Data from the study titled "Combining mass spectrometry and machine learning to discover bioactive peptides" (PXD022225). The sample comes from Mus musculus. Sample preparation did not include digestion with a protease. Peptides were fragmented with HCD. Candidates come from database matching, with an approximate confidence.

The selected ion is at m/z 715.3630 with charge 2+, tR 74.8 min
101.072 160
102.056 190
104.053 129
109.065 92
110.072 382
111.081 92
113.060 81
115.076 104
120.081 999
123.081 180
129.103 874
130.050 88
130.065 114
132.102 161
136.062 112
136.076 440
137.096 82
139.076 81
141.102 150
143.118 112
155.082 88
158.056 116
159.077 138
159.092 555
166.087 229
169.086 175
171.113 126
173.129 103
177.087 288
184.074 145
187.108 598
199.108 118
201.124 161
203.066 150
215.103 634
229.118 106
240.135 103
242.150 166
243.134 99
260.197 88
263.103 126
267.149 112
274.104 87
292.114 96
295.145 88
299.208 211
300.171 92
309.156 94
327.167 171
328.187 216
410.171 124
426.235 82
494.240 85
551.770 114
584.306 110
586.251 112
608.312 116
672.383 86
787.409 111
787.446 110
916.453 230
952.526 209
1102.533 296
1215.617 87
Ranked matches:
  DVLWEDFHQKL (0.99)
Chemical formula: C67H96N16O19 | Monoisotopic mass: 1428.7038 Da | Matched intensity: 42% | Bonds covered: 7 of 10 | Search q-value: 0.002 | Observed mass: 1428.711 Da
Peaks accounted for: immonium Q 101.072 | immonium E 102.056 | immonium H 110.072 | immonium F 120.081 | y1+ 132.102 | immonium W 159.092 | a2+ 187.108 | b2+ 215.103 | y2+ 260.197 | b3+ 328.187 | y8++ 551.770 | y9++ 608.312 | y5+ 672.383 | y6+ 787.409 | y7+ 916.453 | y8+ 1102.533 | y9+ 1215.617